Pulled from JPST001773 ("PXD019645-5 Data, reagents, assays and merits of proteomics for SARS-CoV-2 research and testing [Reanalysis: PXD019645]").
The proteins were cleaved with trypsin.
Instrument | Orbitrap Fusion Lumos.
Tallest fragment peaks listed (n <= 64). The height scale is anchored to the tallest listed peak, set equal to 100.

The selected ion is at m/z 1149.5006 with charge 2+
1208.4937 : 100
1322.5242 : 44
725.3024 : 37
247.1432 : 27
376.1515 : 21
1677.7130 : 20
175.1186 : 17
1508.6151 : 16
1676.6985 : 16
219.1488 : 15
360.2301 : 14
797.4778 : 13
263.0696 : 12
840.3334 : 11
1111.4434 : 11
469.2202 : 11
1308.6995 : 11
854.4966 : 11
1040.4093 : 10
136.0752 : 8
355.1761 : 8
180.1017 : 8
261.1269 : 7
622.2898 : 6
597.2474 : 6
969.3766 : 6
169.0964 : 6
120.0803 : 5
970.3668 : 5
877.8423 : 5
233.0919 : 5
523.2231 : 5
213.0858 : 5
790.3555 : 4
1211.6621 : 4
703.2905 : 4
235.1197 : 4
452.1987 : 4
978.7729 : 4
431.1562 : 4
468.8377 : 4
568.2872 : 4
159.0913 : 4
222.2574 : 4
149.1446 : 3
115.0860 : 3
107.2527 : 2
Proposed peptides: {"VFLM[Oxidation]DPAWNPAAEDQC[Carbamidomethyl]FDR": "99%"}
Modified residues: oxidation on M4 and carbamidomethylation on C16
Molecular formula: C101H144N26O32S2
Intensity explained: 80%
Bonds covered: 13 of 18
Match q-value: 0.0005
Measured neutral mass: 2296.987 Da
Annotation: 175.1186 is y1, 597.2474 is y4, 725.3024 is y5, 840.3334 is y6, 969.3766 is y7, 1040.4093 is y8, 1111.4434 is y9, 1208.4937 is y10, 1322.5242 is y11, 1508.6151 is y12, 1676.6985 is y14, 247.1432 is b2, 360.2301 is b3, 622.2898 is b5, 219.1488 is a2, 169.0964 is int. PA, 213.0858 is int. DP, 261.1269 is int. LM[Oxidation], 263.0696 is int. M[Oxidation]D, 355.1761 is int. PAW, 376.1515 is int. LM[Oxidation]D, 431.1562 is int. M[Oxidation]DPA, 469.2202 is int. PAWN, 523.2231 is int. FLM[Oxidation]D, 120.0803 is F immonium, 159.0913 is W immonium, 1677.7130 is y14 13C